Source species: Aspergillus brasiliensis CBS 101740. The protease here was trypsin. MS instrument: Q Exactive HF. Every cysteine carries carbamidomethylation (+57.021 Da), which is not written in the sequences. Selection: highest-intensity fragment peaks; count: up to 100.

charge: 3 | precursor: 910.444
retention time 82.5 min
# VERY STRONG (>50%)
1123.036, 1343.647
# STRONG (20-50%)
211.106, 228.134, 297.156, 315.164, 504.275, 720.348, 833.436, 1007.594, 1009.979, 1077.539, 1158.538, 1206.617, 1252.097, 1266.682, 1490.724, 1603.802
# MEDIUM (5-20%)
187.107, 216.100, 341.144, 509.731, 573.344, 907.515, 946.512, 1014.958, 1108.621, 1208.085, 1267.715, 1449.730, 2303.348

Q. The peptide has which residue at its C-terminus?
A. Arginine [R].

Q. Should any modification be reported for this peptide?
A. None.

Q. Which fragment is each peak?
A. y4 at 504.275; y6 at 720.348; y7 at 833.436; y8 at 946.512; y9 at 1077.539; y10 at 1206.617; y11 at 1343.647; y12 at 1490.724; y13 at 1603.802; y16++ at 1009.979; y18++ at 1123.036; y19++ at 1158.538; y20++ at 1208.085; b2 at 228.134; b3 at 315.164; b2-NH3 at 211.106; b3-H2O at 297.156; internal-SV at 187.107; internal-PEN at 341.144

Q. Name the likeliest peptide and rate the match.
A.
#1 VQSVAPENWDLFHEMLLTDELSR	0.99

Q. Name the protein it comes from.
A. Cytochrome b5 heme-binding domain-containing protein (ASPBRDRAFT_126574, A0A1L9UHI3), residues 203 to 225.

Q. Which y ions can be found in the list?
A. y4, y6, y7, y8, y9, y10, y11, y12, y13, y16, y18, y19 and y20.

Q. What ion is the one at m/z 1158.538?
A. m/z 1158.538: y19++, the last 19 residues (APENWDLFHEMLLTDELSR), charge 2+.

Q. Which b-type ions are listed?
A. b2 and b3.